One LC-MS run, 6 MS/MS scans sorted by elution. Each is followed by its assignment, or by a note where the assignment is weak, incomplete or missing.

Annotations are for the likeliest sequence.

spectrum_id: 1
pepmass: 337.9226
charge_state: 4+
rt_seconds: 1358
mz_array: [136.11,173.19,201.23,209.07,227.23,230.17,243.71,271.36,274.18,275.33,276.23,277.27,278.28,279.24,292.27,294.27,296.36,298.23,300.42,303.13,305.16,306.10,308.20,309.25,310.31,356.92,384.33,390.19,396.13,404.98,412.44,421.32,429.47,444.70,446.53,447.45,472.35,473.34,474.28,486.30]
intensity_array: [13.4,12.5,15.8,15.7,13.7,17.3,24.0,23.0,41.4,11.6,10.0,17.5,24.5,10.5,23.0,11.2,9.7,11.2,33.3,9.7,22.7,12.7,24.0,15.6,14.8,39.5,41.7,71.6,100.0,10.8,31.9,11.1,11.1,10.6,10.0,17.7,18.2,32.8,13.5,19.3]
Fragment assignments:
486.30  y3 +HC[+71.0371]R
300.42  y4^2 +I
356.92  y5^2 +L
396.13  y9^3
292.27  b2 +YK
274.18  b2-18
421.32  y6^2 or b3
136.11  imm(Y)
Match: YKESELIHC[+71.0371]R
Certainty: very low, 30%
Next best: none

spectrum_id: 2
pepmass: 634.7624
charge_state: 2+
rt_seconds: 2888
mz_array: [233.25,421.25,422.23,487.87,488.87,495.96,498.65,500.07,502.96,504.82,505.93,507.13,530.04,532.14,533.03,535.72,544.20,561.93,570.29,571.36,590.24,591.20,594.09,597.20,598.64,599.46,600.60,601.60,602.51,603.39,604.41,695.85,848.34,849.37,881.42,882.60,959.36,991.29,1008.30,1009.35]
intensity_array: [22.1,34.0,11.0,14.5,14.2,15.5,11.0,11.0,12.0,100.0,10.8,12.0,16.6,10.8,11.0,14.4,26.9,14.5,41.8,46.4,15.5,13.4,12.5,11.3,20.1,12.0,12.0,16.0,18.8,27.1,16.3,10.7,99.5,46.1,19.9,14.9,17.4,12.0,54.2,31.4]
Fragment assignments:
848.34  y7
1008.30  y8 +C[+57.0215]
504.82  y8^2
421.25  b3 +FLC[+57.0215]
959.36  b8
991.29  y8-17
233.25  a2
422.23  b3+i
849.37  y7+i
1009.35  y8+i
Match: FLC[+57.0215]PC[+57.0215]HGSQY
Certainty: very high, 99%
Next best: none
Theoretical neutral mass: 1267.5114 Da | Order not fixed by the main ion series: F1-L2, P4-S8, Q9-Y10

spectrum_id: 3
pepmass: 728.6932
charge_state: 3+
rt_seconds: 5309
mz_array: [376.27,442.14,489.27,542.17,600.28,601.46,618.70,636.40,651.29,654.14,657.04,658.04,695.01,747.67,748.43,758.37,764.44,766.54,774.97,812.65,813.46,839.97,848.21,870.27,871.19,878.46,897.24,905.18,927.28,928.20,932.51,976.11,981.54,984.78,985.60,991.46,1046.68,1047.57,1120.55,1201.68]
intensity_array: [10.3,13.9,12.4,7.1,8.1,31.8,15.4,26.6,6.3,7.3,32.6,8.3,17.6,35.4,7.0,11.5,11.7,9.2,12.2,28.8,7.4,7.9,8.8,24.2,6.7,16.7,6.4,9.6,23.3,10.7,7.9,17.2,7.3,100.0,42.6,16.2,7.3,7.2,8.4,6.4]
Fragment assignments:
489.27  y4
618.70  y5 +E
747.67  y6 +E
991.46  y8 +DE
657.04  y11^2 +LHA
984.78  b9
848.21  b15^2
601.46  y5-17
985.60  b9+i
Match: RGNLIDAMLHADEEEDINK via the M+1 peak
Certainty: high, 90%
Next best: none
Theoretical neutral mass: 2182.0324 Da | Order not fixed by the main ion series: R1-M8, H10-A11, D12-E13, D16-K19

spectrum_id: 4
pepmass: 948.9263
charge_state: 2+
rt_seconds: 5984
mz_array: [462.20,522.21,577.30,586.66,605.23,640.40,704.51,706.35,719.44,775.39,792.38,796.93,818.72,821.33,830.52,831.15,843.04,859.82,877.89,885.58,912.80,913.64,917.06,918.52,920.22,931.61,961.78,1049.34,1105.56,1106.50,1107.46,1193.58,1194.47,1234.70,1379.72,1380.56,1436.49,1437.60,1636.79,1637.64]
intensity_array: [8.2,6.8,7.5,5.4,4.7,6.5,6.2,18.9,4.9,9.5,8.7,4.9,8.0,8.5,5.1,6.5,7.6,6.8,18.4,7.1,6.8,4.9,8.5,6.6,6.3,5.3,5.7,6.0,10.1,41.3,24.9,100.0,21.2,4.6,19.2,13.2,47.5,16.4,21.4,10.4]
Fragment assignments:
462.20  y3 +C[+71.0371]IR
577.30  y4 +D
706.35  y5 +E
821.33  y6 +D
1049.34  y8 +LD
1106.50  y9 +G
1193.58  y10 +S
1379.72  y11 +W
1436.49  y12 +G
775.39  y13^2 +L
1636.79  y14 +S
818.72  y14^2
704.51  b6
918.52  y7-18
830.52  b8-18
1107.46  y9+i
1194.47  y10+i
1380.56  y11+i
1437.60  y12+i
1637.64  y14+i
Match: LM[+15.9949]SLGWSGLDDEDC[+71.0371]IR
Certainty: moderate, 70%
Next best: none

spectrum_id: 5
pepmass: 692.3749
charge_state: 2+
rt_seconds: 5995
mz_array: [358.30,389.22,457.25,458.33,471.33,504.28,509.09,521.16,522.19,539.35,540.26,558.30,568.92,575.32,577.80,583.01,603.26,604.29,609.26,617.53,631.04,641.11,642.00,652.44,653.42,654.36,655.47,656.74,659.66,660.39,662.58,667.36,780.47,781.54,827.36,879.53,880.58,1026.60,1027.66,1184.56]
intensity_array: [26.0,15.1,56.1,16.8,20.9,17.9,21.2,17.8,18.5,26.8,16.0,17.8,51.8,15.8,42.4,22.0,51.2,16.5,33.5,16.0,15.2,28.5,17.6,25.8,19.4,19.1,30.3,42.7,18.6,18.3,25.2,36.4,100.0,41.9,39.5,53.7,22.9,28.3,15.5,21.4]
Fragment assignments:
457.25  y3 +FYK
667.36  y5 +PI
780.47  y6 +I
879.53  y7 +V
1026.60  y8 +M[+15.9949]
577.80  y9^2 +Q
504.28  b4
603.26  b5 +V
575.32  a5
458.33  y3+i
604.29  b5+i
781.54  y6+i
880.58  y7+i
1027.66  y8+i
Match: LDQM[+15.9949]VIPIFYK via the M+1 peak
Certainty: very high, 99%
Next best: none
Theoretical neutral mass: 1381.7316 Da | Order not fixed by the main ion series: L1-D2, P7-I8, F9-K11

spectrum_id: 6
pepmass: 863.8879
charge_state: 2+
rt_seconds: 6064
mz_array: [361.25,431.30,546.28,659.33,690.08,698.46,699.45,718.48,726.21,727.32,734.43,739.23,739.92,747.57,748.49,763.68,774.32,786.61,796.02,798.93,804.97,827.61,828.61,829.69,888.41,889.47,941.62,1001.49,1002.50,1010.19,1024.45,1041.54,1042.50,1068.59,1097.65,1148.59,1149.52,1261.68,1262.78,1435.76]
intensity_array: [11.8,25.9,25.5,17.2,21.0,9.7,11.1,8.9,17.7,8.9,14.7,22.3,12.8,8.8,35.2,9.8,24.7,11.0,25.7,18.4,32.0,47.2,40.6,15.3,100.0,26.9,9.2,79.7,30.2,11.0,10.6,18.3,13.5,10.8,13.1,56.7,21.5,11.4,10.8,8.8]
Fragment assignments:
431.30  y5
546.28  y6 +D
659.33  y7 +L
774.32  y8 +D
888.41  y9 +N
1001.49  y10 +I
1148.59  y11 +F
1261.68  y12 +L
726.21  b5
727.32  b5+i
889.47  y9+i
1002.50  y10+i
1149.52  y11+i
1262.78  y12+i
Match: MC[+71.0371]C[+57.0215]LFINDLDAGAGR
Certainty: moderate, 70%
Next best: none

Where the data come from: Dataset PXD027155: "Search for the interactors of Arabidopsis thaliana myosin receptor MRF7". This one is from Arabidopsis thaliana. Protein cleavage by trypsin. The measurements used LTQ Orbitrap Velos as the mass spectrometer and CID for fragmentation. Fragment m/z values are accurate only to about 0.5.